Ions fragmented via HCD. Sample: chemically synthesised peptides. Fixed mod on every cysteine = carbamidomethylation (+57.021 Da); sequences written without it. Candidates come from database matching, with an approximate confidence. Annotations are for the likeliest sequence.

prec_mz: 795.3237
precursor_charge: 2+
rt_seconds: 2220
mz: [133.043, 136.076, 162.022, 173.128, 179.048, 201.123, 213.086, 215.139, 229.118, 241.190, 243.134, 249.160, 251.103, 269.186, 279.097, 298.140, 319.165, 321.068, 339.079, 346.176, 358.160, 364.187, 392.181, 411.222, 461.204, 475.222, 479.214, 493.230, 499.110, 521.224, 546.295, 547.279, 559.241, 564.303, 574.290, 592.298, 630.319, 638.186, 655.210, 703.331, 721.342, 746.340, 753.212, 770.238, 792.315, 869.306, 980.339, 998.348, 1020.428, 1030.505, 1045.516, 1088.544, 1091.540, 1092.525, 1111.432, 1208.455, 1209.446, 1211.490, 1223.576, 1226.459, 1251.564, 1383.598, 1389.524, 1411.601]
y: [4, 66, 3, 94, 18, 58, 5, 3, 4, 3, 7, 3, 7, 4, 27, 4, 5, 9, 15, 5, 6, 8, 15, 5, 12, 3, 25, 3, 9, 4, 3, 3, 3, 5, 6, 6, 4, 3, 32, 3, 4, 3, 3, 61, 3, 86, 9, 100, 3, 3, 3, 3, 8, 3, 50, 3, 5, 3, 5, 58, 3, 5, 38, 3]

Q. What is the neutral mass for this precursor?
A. In daltons, 1588.633, from (m/z − 1.00728) × 2.

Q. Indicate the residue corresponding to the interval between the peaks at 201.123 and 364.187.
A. Taking the difference yields 163.064, in agreement with tyrosine (Y), residue mass 163.063.

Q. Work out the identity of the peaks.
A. {"y1 +C": 179.048, "y2 +C": 339.079, "y3 +C": 499.110, "y4 +R": 655.210, "y5 +D": 770.238, "y6 +V": 869.306, "y7 +E": 998.348, "y8 +L": 1111.432, "y9 +D": 1226.459, "y10 +Y": 1389.524, "b2 +SL": 201.123, "b3 +Y": 364.187, "b4 +D": 479.214, "b5 +L": 592.298, "b6 +E": 721.342, "b9 +VDR": 1091.540, "b10 +C": 1251.564, "b11 +C": 1411.601, "y2-H2O": 321.068, "y4-NH3": 638.186, "y5-NH3": 753.212, "y7-H2O": 980.339, "y9-H2O": 1208.455, "b3-H2O": 346.176, "b4-H2O": 461.204, "b5-H2O": 574.290, "b6-H2O": 703.331, "a2": 173.128, "a5": 564.303, "a10": 1223.576, "a11": 1383.598, "internal LE-CO": 215.139, "internal DL": 229.118, "internal LE": 243.134, "internal YD-CO": 251.103, "internal YD": 279.097, "internal DLE": 358.160, "internal LYD": 392.181, "internal YDLE": 521.224, "Imm-C(cam)": 133.043, "Imm-Y": 136.076}

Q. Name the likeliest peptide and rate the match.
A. SLYDLEVDRCCC (confidence 99%)

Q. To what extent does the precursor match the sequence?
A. Calculated m/z: 795.3233; error: +0.5 ppm.

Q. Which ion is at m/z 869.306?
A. Assignment for m/z 869.306: y6, i.e. the last 6 residues (VDRCCC), charge 1+.